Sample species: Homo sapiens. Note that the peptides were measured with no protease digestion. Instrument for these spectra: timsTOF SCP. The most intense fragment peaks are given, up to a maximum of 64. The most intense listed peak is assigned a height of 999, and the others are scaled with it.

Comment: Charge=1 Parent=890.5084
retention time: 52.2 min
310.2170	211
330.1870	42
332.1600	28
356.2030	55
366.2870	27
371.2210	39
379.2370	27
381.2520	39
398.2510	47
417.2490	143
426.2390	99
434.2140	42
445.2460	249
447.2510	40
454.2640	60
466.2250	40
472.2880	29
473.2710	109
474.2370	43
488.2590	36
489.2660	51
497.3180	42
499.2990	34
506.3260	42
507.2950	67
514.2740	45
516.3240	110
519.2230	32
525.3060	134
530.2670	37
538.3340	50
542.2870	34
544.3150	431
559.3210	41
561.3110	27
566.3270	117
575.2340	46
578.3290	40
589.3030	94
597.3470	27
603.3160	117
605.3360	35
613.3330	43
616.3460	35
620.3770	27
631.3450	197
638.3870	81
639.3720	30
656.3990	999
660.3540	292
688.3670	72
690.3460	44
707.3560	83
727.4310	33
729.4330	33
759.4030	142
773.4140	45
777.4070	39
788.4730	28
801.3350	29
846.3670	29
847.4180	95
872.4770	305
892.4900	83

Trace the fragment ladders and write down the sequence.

Neutral mass 889.501 Da (precursor m/z 890.5084, 1+).

b series, N-terminal residue first, counted from a proton (1.007):
b 332.1600: +331.1527 = a gap, not read here
b 445.2460: +113.0860 = L/I
b 544.3150: +99.0690 = V
b 631.3450: +87.0300 = S
b 688.3670: +57.0220 = G
b 759.4030: +71.0360 = A
End of the b ladder to MH+ - H2O: 113.09 = L/I

Reading, N- to C-terminus: [331.1527 Da]LVSGAL (unresolved stretches are given as masses). Read L as L or I.

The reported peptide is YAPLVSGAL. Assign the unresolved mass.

The gap of 331.1527 is YAP, calculated 331.153.
Whole peptide: calculated 889.491 Da, measured 889.501.

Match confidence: 0.99
Fragment annotation: 310.2170 = internal-PLV | 332.1600 = b(3) | 381.2520 = internal-APLV | 417.2490 = a(4) | 445.2460 = b(4) | 454.2640 = internal-PLVSG | 516.3240 = a(5) | 525.3060 = internal-PLVSGA | 544.3150 = b(5) | 613.3330 = b(6)-H2O | 631.3450 = b(6) | 638.3870 = y(7)-H2O | 656.3990 = y(7) | 688.3670 = b(7) | 727.4310 = y(8) | 759.4030 = b(8)